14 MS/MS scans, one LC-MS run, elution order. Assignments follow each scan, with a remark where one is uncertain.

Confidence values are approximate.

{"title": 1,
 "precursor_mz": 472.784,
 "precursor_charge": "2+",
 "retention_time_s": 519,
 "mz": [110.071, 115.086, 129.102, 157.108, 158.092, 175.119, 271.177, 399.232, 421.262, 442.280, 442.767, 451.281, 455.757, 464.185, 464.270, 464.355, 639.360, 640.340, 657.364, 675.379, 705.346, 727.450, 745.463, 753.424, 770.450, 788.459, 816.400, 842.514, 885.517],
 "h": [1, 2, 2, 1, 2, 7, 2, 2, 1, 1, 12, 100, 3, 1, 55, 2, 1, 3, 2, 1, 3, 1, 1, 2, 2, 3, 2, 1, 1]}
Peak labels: 157.108: y1-H2O, 158.092: y1-NH3, 175.119: y1, 271.177: y2-NH3, 399.232: b3, 442.280: y3-NH3, 464.270: parent-NH3++, 639.360: b5-H2O, 640.340: b5-NH3, 657.364: b5, 675.379: y5, 753.424: b6-NH3, 770.450: b6, 788.459: y6
Sequence: RLESK[+43.0058]IR
Confidence: 90%
Monoisotopic mass: 943.5563 Da
Intensity explained: 38%
Backbone bonds with an ion: 5 of 6
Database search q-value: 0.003
Species: Homo sapiens

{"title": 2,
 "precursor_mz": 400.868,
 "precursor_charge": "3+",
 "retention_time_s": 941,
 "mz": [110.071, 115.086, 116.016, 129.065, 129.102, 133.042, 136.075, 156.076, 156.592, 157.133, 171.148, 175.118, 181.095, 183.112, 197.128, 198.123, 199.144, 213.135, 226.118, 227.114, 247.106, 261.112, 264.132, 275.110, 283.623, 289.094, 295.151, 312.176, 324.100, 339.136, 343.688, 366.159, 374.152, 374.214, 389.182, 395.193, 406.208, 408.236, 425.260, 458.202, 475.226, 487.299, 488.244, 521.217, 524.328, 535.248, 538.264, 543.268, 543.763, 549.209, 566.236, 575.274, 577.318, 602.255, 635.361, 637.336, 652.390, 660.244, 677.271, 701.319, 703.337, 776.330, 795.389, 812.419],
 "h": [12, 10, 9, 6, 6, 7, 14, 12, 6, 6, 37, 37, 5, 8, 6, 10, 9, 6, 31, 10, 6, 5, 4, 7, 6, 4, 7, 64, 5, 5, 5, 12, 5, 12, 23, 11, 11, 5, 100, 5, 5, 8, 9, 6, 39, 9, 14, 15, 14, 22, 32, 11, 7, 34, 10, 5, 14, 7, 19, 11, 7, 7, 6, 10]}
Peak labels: 110.071: immonium H, 133.042: immonium C(cam), 136.075: immonium Y, 156.592: y2++, 175.118: y1, 198.123: a2, 213.135: y3++, 226.118: b2, 289.094: C[+57.0215]Q internal, 295.151: y2-NH3, 312.176: y2, 324.100: YC[+57.0215] internal, 389.182: b3, 395.193: parent-NH3+++, 408.236: y3-NH3, 425.260: y3, 488.244: y7++, 521.217: a4, 524.328: y4, 543.763: y8-NH3++, 549.209: b4, 635.361: y5-NH3, 652.390: y5, 660.244: b5-NH3, 677.271: b5, 776.330: b6, 795.389: y6-NH3, 812.419: y6
Sequence: PQYC[+57.0215]QVIHR
Confidence: 99%
Monoisotopic mass: 1199.5870 Da
Intensity explained: 58%
Backbone bonds with an ion: 7 of 8
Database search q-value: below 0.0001
Species: Homo sapiens

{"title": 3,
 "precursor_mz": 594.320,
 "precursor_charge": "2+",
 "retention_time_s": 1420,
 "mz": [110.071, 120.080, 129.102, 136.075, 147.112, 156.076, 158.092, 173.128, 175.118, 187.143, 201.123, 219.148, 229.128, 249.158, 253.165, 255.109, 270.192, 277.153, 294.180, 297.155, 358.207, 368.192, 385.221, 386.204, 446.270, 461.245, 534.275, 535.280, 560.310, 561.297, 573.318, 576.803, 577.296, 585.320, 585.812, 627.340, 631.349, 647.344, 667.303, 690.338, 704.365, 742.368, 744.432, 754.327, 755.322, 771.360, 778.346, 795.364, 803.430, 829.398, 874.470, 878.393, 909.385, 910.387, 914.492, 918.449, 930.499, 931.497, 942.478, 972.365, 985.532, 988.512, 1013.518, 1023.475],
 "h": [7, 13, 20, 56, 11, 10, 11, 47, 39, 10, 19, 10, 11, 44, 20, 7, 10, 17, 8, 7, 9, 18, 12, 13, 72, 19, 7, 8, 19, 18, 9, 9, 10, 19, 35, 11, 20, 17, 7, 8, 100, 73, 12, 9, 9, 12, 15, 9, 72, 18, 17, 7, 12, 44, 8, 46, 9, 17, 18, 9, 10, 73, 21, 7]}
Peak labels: 158.092: y1-NH3, 175.118: y1, 297.155: b4-H2O, 461.245: y5, 560.310: y6, 585.320: parent-H2O++, 585.812: parent-NH3++, 631.349: y7, 744.432: y8, 930.499: y10, 985.532: a12, 1013.518: b12
Sequence: VSAGEIAVTGAGR
Confidence: 85%
Monoisotopic mass: 1186.6306 Da
Intensity explained: 16%
Backbone bonds with an ion: 6 of 12
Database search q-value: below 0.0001
Species: Homo sapiens

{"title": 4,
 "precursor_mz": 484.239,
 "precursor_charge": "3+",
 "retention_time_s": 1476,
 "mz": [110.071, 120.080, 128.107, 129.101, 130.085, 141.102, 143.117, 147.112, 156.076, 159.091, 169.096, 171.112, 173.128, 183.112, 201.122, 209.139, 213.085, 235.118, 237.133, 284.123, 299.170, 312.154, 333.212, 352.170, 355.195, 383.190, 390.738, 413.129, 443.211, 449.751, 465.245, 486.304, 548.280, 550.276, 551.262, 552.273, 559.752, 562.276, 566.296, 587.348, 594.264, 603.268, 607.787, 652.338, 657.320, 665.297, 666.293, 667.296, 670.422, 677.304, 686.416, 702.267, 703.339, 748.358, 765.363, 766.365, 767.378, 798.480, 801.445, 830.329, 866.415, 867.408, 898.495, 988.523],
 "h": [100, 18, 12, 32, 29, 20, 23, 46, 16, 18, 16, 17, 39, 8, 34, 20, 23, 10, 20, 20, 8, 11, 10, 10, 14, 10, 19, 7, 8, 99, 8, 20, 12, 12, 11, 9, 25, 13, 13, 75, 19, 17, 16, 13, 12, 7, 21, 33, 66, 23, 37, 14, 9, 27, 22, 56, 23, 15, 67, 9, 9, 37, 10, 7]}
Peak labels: 110.071: immonium H, 129.101: y1-H2O, 130.085: y1-NH3, 147.112: y1, 159.091: immonium W, 209.139: a2, 237.133: b2, 333.212: y3, 443.211: y7++, 465.245: b4, 548.280: b5-H2O, 550.276: y9++, 559.752: b9++, 562.276: y5, 566.296: b5, 594.264: b10-H2O++, 603.268: b10++, 607.787: y10++, 657.320: y11++, 703.339: b6, 748.358: y6, 867.408: y7-H2O
Sequence: HVDITHWNDSVK
Confidence: 99%
Monoisotopic mass: 1449.7001 Da
Intensity explained: 34%
Backbone bonds with an ion: 10 of 11
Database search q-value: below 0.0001
Species: Homo sapiens

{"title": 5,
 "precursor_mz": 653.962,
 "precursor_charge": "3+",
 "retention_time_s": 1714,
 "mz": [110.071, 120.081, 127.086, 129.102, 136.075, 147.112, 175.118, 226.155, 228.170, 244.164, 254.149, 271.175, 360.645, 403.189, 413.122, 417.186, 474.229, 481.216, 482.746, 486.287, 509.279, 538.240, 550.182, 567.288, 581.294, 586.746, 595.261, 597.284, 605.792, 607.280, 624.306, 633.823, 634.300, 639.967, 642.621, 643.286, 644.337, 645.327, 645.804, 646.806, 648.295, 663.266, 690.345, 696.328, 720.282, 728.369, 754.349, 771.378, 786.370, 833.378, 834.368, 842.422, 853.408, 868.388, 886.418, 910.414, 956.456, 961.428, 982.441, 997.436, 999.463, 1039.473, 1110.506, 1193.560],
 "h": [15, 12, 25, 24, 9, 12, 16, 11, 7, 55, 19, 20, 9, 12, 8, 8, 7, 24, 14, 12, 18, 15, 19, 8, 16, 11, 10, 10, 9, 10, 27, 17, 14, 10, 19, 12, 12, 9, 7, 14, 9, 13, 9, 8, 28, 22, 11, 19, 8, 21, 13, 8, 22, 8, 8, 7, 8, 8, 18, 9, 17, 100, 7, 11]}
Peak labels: 110.071: immonium H, 120.081: immonium F, 136.075: immonium Y, 175.118: y1, 360.645: b6++, 413.122: b3, 417.186: b7++, 481.216: b8++, 509.279: y3, 538.240: b9++, 550.182: b4, 586.746: b10-NH3++, 595.261: b10++, 607.280: y4-NH3, 624.306: y4, 648.295: parent-NH3+++, 663.266: b5, 720.282: b6, 754.349: y5-NH3, 771.378: y5, 833.378: b7, 868.388: y6-NH3, 961.428: b8, 982.441: y7-NH3, 999.463: y7, 1110.506: y8-NH3
Sequence: DC[+57.0215]HHLGIQNNFDYK[+43.0058]R
Confidence: 90%
Monoisotopic mass: 1958.8806 Da
Intensity explained: 38%
Backbone bonds with an ion: 11 of 14
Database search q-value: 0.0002
Species: Homo sapiens

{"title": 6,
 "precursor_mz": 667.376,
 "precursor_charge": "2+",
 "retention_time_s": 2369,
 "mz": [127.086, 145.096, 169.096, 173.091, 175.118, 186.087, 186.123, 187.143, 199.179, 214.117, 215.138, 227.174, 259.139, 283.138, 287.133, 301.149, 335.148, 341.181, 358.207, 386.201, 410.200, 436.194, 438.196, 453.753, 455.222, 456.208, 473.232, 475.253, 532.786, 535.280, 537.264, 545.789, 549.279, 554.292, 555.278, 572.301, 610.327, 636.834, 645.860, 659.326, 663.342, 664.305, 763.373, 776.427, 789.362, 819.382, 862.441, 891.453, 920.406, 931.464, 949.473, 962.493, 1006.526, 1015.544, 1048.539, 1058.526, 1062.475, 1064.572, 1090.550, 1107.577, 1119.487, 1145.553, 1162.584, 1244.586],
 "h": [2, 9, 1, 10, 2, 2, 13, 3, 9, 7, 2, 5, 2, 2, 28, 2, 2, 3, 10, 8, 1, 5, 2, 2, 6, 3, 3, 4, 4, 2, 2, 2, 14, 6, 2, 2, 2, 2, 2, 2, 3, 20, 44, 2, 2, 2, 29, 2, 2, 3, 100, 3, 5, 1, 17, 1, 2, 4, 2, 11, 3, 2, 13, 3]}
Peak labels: 175.118: y1, 199.179: a2, 227.174: b2, 259.139: y2-NH3, 475.253: y7++, 554.292: y9++, 610.327: y4, 1006.526: y8, 1090.550: y9-NH3, 1107.577: y9
Sequence: IITGPEIK[+43.0058]YTR
Confidence: 35%

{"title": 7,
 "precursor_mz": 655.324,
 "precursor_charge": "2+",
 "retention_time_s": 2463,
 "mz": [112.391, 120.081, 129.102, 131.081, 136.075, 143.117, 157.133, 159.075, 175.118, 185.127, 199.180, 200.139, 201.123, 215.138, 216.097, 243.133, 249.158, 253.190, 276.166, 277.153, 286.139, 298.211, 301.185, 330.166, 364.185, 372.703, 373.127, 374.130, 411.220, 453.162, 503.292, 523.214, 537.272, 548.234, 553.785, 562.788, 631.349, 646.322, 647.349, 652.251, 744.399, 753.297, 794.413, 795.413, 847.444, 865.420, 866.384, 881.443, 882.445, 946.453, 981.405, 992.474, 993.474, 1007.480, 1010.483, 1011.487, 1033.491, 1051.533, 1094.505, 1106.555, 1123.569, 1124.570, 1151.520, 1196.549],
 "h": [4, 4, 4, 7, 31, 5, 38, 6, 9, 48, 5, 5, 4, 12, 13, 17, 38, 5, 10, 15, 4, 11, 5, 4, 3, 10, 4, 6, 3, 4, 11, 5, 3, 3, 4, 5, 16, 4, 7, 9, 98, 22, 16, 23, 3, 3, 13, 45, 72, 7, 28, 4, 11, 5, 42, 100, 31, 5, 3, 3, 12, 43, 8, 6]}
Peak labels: 120.081: immonium F, 136.075: immonium Y, 175.118: y1, 249.158: a2, 277.153: b2, 364.185: b3, 372.703: y6++, 453.162: YSSD internal, 548.234: b5-H2O, 646.322: parent-H2O++, 647.349: y5, 744.399: y6, 946.453: y8, 1033.491: y9, 1196.549: y10
Sequence: IYSSDPPFEVR
Confidence: 99%
Monoisotopic mass: 1308.6350 Da
Intensity explained: 27%
Backbone bonds with an ion: 6 of 10
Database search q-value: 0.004
Species: Homo sapiens

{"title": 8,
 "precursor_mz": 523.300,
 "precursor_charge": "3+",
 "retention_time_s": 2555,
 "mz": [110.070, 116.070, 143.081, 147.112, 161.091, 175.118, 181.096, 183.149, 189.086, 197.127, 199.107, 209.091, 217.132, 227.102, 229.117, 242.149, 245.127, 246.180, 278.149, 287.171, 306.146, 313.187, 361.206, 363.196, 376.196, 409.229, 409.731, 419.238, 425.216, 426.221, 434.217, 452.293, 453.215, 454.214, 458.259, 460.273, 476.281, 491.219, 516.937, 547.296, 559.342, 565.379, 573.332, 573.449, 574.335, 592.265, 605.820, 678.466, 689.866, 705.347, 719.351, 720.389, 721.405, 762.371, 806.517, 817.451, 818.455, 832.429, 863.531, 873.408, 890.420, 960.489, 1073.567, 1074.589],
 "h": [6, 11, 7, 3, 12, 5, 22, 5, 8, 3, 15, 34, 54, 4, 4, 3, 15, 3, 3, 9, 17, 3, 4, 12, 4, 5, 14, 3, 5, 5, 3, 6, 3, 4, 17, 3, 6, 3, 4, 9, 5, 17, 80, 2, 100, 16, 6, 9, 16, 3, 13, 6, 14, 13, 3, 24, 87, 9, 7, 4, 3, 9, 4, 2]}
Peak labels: 175.118: y1, 245.127: y2-NH3, 376.196: y3, 452.293: b4, 491.219: y4, 565.379: b5, 592.265: y5, 678.466: b6, 705.347: y6, 762.371: y7, 806.517: b7, 863.531: b8, 873.408: y8-NH3, 890.420: y8
Sequence: VRPVILQGLTDNSR
Confidence: 90%
Monoisotopic mass: 1566.8842 Da
Intensity explained: 13%
Backbone bonds with an ion: 9 of 13
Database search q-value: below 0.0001
Species: Homo sapiens

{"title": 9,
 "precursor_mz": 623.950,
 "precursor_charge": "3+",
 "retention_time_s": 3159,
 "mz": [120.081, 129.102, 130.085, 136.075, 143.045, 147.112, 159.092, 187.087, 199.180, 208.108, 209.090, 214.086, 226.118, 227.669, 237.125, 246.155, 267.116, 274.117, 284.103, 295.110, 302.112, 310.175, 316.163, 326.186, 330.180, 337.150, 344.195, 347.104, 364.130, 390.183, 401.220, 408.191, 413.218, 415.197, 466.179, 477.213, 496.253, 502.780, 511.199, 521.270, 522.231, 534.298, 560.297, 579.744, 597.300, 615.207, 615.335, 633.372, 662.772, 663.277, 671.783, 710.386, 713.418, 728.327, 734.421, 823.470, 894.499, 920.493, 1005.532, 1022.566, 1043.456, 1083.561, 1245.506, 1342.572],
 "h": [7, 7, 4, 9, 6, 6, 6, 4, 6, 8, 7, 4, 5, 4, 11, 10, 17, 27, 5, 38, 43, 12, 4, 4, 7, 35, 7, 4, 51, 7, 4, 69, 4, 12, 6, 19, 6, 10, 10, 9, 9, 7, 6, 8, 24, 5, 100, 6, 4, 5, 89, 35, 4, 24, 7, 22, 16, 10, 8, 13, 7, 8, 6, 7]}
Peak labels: 136.075: immonium Y, 159.092: immonium W, 246.155: y2, 274.117: a2, 284.103: b2-H2O, 302.112: b2, 415.197: b3, 522.231: y9++, 579.744: y10++, 662.772: y12-H2O++, 663.277: y12-NH3++, 671.783: y12++, 728.327: y13++, 1043.456: y9, 1245.506: y11, 1342.572: y12
Sequence: DWILPSDYD[-18.0106]HAEAEAR
Confidence: 20%
Close rivals: DWILPSDYDHAE[-18.0106]AEAR (10%); DWILPSDYDHAEAE[-18.0106]AR (10%)
Positional isomers that this scan does not fully resolve.

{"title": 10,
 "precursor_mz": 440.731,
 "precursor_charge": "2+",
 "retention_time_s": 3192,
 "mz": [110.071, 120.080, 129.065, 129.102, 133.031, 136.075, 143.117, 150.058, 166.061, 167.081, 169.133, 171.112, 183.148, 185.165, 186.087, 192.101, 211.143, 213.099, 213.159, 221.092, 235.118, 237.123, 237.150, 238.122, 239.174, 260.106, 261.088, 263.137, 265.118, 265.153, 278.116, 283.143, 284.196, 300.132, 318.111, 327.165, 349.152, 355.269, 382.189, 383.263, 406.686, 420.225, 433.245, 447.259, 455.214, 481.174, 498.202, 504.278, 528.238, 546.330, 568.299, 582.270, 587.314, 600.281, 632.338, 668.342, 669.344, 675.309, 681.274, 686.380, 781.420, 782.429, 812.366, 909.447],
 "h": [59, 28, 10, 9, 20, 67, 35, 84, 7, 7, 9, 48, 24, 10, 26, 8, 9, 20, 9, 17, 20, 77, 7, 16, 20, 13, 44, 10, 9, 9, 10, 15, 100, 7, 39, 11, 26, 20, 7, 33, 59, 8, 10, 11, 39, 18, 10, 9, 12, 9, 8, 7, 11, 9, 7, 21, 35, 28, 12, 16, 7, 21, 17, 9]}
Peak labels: 136.075: immonium Y, 143.117: a2, 150.058: y1, 171.112: b2, 260.106: y2-H2O, 261.088: y2-NH3, 278.116: y2, 284.196: b3, 318.111: y3-NH3, 349.152: YGQ internal, 355.269: a4, 383.263: b4, 433.245: LVYG internal, 447.259: ALVY internal, 481.174: y4-NH3, 498.202: y4, 546.330: b5
Sequence: VALVYGQM
Confidence: 99%
Monoisotopic mass: 879.4524 Da
Intensity explained: 41%
Backbone bonds with an ion: 6 of 7
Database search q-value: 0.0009
Species: Homo sapiens

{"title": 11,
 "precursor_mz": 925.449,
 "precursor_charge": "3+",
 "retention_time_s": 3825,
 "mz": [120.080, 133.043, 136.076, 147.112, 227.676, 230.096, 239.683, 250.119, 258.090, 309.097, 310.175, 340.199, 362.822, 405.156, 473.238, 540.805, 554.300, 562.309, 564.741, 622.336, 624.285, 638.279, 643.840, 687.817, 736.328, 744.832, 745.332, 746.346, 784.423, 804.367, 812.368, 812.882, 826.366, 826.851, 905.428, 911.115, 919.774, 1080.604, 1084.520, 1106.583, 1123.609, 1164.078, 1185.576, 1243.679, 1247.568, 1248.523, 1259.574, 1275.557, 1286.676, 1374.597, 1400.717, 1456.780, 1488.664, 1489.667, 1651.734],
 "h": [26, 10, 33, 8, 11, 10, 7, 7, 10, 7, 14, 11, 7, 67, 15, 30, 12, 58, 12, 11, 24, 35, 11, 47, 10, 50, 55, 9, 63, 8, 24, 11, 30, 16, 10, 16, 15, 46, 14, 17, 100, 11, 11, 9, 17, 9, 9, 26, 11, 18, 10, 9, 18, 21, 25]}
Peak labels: 120.080: immonium F, 133.043: a1, 136.076: immonium Y, 147.112: y1, 230.096: a2, 258.090: b2, 310.175: y2, 340.199: PAK[+43.0058] internal, 405.156: b3, 473.238: y3, 562.309: y9++, 564.741: b10++, 638.279: b11++, 643.840: y10++, 687.817: b12++, 736.328: b13-NH3++, 744.832: b13++, 745.332: b6, 784.423: y6, 826.366: b14++, 919.774: parent-NH3+++, 1106.583: y9-NH3, 1123.609: y9, 1275.557: b11, 1286.676: y10, 1400.717: y11, 1488.664: b13, 1489.667: b13 iso1, 1651.734: b14
Sequence: C[+57.0215]PFPSRPDNGFVNYPAK[+43.0058]PTLYYK
Confidence: 90%
Monoisotopic mass: 2773.3323 Da
Intensity explained: 69%
Backbone bonds with an ion: 12 of 22
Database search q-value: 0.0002
Species: Homo sapiens

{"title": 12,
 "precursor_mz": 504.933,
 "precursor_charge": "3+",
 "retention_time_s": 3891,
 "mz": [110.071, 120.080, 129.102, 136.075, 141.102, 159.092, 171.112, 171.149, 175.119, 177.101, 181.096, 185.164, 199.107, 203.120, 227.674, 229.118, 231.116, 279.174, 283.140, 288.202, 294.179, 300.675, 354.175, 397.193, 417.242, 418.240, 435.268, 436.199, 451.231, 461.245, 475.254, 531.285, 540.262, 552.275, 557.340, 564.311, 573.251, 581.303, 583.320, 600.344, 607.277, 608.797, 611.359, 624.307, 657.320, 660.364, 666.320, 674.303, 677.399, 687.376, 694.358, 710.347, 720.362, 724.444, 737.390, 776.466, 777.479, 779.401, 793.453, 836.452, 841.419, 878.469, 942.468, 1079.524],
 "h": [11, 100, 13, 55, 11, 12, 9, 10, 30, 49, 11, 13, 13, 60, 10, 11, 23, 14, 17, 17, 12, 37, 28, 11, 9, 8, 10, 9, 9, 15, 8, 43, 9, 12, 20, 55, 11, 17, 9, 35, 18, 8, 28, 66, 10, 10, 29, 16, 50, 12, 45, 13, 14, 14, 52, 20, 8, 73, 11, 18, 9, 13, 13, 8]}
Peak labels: 120.080: immonium F, 136.075: immonium Y, 177.101: a2, 283.140: PAN internal, 300.675: y5++, 475.254: PTIY internal, 583.320: y5-NH3, 600.344: y5, 687.376: y6
Sequence: GFPTIYFSPANKK[+43.0058]
Confidence: 20%
Close rivals: GFPTIYFSPANK[+43.0058]K (5%)
Positional isomers that this scan does not fully resolve.

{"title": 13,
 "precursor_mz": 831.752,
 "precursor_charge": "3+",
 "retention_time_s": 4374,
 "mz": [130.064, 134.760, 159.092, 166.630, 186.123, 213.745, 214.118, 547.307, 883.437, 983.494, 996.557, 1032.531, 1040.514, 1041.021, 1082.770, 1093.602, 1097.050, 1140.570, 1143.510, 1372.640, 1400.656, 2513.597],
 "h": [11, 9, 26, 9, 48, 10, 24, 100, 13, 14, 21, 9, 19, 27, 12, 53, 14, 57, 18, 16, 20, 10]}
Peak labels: 159.092: immonium W, 186.123: a2, 214.118: b2, 547.307: y10++, 883.437: y15++, 983.494: y17++, 996.557: y9, 1040.514: y18++, 1041.021: y18++ iso1, 1093.602: y10, 1097.050: y19++, 1140.570: y20++, 1143.510: b10, 1372.640: a12, 1400.656: b12
Sequence: NVSINTVTYEWAPPVQNQALAR with a sodium ion in place of a proton (+21.982 Da); the site is not settled
Confidence: 40%

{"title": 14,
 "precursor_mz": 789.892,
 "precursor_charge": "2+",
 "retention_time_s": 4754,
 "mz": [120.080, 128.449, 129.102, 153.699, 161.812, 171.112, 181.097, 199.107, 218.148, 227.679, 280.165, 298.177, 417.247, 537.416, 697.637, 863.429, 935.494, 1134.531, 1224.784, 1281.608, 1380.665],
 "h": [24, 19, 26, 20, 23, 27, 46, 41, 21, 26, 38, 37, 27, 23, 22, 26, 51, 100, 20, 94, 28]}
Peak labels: 120.080: immonium F, 129.102: y1-H2O, 171.112: a2, 181.097: b2-H2O, 199.107: b2, 218.148: y2, 280.165: b3-H2O, 298.177: b3, 863.429: y8, 1134.531: y11, 1281.608: y12, 1380.665: y13
Sequence: PTVFGDVQDGMTIAK
Confidence: 90%
Monoisotopic mass: 1577.7759 Da
Intensity explained: 69%
Backbone bonds with an ion: 5 of 14
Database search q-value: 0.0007
Species: Homo sapiens

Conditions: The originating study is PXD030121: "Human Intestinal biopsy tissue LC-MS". The sample is from Homo sapiens. Recorded for this sample: material: colon biopsy tissue; clinical group: severe ulcerative colitis; treatment: none (no infliximab history). Proteolytic enzyme: trypsin. The peptide ions were fragmented by HCD; the mass spectrometer was Orbitrap Exploris 480.